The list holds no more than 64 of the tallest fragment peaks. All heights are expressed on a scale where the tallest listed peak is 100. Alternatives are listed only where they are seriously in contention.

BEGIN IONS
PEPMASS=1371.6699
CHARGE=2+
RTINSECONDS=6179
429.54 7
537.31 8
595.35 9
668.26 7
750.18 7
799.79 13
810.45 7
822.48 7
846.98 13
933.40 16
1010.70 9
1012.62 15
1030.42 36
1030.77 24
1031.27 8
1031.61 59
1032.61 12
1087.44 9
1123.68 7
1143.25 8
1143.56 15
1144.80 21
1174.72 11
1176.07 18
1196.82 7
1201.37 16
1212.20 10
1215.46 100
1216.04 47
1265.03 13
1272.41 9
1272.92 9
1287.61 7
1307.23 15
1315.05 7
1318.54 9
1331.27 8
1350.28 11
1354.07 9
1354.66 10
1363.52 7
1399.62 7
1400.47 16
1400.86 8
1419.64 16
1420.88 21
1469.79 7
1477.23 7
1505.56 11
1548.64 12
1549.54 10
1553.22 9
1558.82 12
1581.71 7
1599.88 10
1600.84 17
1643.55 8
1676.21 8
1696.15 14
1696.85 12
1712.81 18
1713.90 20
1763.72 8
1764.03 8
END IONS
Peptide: ITVPEGAGPGTTLEFELPSEEAGSTPR
P(correct): 90%
Modified residues: none | Molecular formula: C119H188N30O44 | Cleavages seen: 9 of 26 | Organism: Prymnesium parvum | Measured neutral mass: 2741.325 Da
Fragment matches: y_9 at 933.40 | y_10 at 1030.42 | y_11 at 1143.56 | y_13 at 1419.64 | y_14 at 1548.64 | y_24(2+) at 1215.46 | y_26(2+) at 1315.05 | b_7 at 668.26 | b_9 at 822.48 | b_16 at 1599.88 | b_17 at 1712.81 | b_16-H2O at 1581.71 | y_14 M+1 at 1549.54 | b_17 M+1 at 1713.90

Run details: The sample comes from Prymnesium parvum. The digest was prepared with trypsin. The fragmentation method was CID, and the measurements were made on Orbitrap Fusion. Expect fragment mass errors of up to 0.5 m/z.